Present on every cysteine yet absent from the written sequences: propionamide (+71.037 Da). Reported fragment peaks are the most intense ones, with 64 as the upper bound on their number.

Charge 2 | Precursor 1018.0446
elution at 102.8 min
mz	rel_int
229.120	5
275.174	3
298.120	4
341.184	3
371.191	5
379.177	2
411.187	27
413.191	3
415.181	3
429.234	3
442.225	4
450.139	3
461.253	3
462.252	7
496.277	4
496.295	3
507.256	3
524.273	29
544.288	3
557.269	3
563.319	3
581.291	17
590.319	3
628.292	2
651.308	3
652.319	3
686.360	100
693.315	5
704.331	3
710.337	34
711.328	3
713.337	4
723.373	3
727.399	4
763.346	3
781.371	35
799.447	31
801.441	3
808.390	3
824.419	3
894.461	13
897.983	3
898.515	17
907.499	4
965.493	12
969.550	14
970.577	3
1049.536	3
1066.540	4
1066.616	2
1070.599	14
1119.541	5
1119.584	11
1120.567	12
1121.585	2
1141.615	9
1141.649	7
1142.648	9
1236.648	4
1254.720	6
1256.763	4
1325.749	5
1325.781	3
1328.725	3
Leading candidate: [Glu->pyro-Glu]-EIADLGEALATAVIPQWQK, 0.75
Fragment matches: y2+ +QK 275.17, y3+ +W 461.25, y5+ +PQ 686.36, y6+ +I 799.45, y7+ +V 898.52, y8+ +A 969.55, y9+ +T 1070.60, y10+ +A 1141.65, y11+ +L 1254.72, y12+ +A 1325.75, b4+ 411.19, b5+ +L 524.27, b6+ +G 581.29, b7+ +E 710.34, b8+ +A 781.37, b9+ +L 894.46, b10+ +A 965.49, b11+ +T 1066.54, b13+ +AV 1236.65, a5+ 496.28, DL internal 229.12, LGEA internal 371.19, DLGE internal 415.18, y10+ iso1 1142.65

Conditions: Origin (species): Homo sapiens. The sample: material: cerebral cortex; clinical group: chronic traumatic encephalopathy; extract: sarkosyl-insoluble fraction. Proteolytic enzyme: trypsin. Run on timsTOF Pro.